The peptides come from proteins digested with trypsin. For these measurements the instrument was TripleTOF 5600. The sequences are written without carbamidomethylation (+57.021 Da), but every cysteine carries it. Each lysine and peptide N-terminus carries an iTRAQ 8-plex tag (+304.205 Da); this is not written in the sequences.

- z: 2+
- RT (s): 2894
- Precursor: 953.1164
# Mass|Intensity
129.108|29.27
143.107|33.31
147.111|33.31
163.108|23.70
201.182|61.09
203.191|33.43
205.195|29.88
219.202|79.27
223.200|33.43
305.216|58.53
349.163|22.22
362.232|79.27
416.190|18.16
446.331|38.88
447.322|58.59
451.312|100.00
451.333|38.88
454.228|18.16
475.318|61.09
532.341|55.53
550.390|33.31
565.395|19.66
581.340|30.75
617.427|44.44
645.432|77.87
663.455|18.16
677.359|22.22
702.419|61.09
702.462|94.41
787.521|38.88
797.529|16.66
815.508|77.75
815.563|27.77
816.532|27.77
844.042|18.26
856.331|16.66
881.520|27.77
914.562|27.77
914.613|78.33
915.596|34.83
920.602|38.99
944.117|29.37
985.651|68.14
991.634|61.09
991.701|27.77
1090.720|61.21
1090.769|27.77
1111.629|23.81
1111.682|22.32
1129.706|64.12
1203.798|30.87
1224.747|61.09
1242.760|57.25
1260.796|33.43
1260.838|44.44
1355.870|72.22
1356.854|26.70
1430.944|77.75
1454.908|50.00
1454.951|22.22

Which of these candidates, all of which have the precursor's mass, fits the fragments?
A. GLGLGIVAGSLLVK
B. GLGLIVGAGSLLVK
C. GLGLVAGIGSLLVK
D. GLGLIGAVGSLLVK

Option A: GLGLGIVAGSLLVK.

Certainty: near certain
Assigned peaks: 305.216 (cleaved tag) | 362.232 (b1) | 447.322 (a2) | 451.312 (y1) | 475.318 (b2) | 532.341 (b3) | 550.390 (y2) | 617.427 (a4) | 645.432 (b4) | 797.529 (b6-H2O) | 914.613 (b7) | 920.602 (y6) | 944.117 (prec-H2O++) | 985.651 (b8) | 991.634 (y7) | 1090.720 (y8) | 1111.682 (b10-H2O) | 1129.706 (b10) | 1203.798 (y9) | 1224.747 (b11-H2O) | 1242.760 (b11) | 1260.838 (y10) | 1355.870 (b12) | 1356.854 (y11-NH3) | 1430.944 (y12) | 1454.908 (b13)